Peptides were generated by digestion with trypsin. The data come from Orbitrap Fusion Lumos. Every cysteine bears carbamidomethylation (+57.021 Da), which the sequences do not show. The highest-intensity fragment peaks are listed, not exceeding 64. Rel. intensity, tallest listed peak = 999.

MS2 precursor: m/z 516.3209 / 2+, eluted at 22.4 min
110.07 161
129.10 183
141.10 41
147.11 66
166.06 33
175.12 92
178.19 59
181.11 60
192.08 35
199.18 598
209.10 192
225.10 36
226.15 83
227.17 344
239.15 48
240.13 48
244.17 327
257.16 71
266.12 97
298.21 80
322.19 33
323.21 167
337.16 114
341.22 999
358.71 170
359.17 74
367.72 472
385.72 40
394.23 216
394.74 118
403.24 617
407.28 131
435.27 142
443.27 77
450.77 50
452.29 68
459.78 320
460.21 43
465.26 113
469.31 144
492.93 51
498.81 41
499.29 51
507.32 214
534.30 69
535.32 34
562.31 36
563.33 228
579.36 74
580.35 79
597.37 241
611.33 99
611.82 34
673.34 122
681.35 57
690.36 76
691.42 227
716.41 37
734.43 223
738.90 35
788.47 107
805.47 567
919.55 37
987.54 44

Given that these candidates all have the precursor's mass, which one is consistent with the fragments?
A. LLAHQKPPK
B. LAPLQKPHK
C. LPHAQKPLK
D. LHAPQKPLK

Answer: A, LLAHQKPPK. Matched fragment ions of the b and y series: 16 for A, 3 for B, 3 for C and 4 for D.

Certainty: 0.99
Identified fragments: 341.22 y3, 403.24 y7++, 199.18 a2, 805.47 y7, 367.72 y6++, 227.17 b2, 244.17 y2, 459.78 y8++, 597.37 y5, 563.33 b5, 691.42 b6, 734.43 y6, 507.32 prec-H2O++, 209.10 int AH, 129.10 y1-H2O, 323.21 y3-H2O, 110.07 H immonium, 469.31 y4, 435.27 b4, 407.28 a4, 337.16 int AHQ, 465.26 int AHQK, 266.12 int HQ, 226.15 y2-H2O, 298.21 b3, 443.27 b8++, 257.16 int QK, 452.29 y4-NH3, 147.11 y1, 181.11 int AH-CO, 322.19 int LAH